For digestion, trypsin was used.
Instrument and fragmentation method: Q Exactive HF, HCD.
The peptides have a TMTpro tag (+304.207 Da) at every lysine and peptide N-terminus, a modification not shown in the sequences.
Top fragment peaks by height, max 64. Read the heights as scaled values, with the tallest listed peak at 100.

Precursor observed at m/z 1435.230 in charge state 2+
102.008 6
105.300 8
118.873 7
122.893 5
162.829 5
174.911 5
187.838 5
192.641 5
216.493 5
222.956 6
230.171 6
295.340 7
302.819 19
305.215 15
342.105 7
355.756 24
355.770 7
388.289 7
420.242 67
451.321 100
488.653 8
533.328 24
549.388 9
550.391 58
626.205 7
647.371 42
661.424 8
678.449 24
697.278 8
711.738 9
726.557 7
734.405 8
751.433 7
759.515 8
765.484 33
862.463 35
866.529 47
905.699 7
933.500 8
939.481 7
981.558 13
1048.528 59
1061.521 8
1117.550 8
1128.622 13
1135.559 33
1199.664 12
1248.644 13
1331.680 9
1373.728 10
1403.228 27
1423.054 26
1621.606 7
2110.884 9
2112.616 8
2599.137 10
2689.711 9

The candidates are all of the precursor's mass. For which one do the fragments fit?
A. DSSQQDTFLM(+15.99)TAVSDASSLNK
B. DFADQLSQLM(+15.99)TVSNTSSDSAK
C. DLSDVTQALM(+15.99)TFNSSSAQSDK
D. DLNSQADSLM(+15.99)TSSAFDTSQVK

Selected: D, DLNSQADSLM(+15.99)TSSAFDTSQVK.

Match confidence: very high, 99%
Matched peaks: 305.215 -> intact tag; 420.242 -> b1; 451.321 -> y1; 533.328 -> b2; 550.391 -> y2; 647.371 -> b3; 661.424 -> y3-NH3; 678.449 -> y3; 734.405 -> b4; 765.484 -> y4; 862.463 -> b5; 866.529 -> y5; 933.500 -> b6; 981.558 -> y6; 1048.528 -> b7; 1117.550 -> b8-H2O; 1128.622 -> y7; 1135.559 -> b8; 1199.664 -> y8; 1248.644 -> b9; 1331.680 -> b10-CH4SO; 1373.728 -> y10; 1403.228 -> precursor-CH4SO 2+